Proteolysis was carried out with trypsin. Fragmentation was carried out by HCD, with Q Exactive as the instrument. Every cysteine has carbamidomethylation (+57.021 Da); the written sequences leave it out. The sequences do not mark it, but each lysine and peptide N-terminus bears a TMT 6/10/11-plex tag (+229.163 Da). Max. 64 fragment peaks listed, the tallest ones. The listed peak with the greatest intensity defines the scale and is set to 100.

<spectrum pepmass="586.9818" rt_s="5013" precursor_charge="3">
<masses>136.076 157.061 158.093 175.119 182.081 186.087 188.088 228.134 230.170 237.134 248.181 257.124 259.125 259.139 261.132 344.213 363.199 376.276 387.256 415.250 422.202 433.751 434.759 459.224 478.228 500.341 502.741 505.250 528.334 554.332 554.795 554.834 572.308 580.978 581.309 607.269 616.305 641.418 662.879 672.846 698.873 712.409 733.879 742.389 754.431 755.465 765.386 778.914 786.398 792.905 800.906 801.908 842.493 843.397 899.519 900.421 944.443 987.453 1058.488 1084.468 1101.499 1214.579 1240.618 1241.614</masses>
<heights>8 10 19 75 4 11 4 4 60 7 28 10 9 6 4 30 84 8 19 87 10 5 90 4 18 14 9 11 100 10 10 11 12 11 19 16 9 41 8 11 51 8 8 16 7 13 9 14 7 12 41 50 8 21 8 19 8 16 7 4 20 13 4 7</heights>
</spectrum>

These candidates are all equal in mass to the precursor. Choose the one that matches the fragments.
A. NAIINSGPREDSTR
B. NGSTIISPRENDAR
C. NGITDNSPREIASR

A, peptide NAIINSGPREDSTR. Ion matches (b and y): 18 for A, 4 for B and 3 for C.

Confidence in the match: 99%
Fragment ions:
ion	m/z
y1	175.119
y3	363.199
y4	478.228
y5	607.269
y8++	459.224
y9++	502.741
y11++	616.305
y12++	672.846
b1	344.213
b2	415.250
b3	528.334
b4	641.418
b5	755.465
b6	842.493
b7	899.519
b11++	698.873
b12++	742.389
b13++	792.905
y1-NH3	158.093
y2-NH3	259.139
y7-NH3	843.397
y7-NH3++	422.202
y8-NH3	900.421
y9-NH3	987.453
y10-NH3	1101.499
y11-NH3	1214.579
b12-NH3++	733.879
a2	387.256
a3	500.341
precursor-H2O+++	580.978
precursor-NH3+++	581.309
int IN	228.134
intact tag	230.170